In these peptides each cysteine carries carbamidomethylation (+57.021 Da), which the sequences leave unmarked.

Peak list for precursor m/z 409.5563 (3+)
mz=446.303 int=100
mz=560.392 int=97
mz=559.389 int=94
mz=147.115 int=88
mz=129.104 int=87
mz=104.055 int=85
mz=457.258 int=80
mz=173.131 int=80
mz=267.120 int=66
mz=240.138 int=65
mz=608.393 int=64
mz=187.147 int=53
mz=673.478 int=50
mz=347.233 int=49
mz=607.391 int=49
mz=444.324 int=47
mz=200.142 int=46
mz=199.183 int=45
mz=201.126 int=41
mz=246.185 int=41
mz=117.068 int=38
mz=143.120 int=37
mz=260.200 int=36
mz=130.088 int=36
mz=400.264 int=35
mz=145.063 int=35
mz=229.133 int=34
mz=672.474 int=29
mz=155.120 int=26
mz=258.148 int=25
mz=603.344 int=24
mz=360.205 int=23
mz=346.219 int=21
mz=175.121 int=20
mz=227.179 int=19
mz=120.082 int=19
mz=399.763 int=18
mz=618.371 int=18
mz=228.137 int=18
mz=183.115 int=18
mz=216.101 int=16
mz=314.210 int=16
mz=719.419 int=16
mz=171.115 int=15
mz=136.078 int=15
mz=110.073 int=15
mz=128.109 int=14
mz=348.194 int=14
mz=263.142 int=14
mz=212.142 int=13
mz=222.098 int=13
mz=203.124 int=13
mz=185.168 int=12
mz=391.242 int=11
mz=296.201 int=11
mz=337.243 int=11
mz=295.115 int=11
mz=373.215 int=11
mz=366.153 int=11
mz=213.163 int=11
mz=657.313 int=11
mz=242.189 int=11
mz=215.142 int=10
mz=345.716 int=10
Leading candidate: KYFMSLPANR
Estimated probability: 90%
Modifications: none | Molecular formula: C56H87N15O14S | Theoretical neutral mass: 1225.6278 Da | Error: +15.7 ppm | Explained intensity: 13% | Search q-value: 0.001 | Stretches of unproven order: K1-S5, A8-N9
Peaks accounted for:
y1: 175.121
y3: 360.205
y4: 457.258
y4++: 229.133
b5: 657.313
M immonium: 104.055
F immonium: 120.082
Y immonium: 136.078

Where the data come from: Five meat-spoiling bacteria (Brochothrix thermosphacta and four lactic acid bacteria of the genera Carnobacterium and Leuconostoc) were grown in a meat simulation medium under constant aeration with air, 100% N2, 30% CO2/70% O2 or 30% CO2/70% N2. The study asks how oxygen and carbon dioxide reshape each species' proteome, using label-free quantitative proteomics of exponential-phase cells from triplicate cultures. Conditions of this sample: material: bacterial cells; medium: meat simulation medium; time: exponential growth phase. Peptides were produced with trypsin as the protease. Spectra were recorded on Q Exactive HF-X using HCD fragmentation.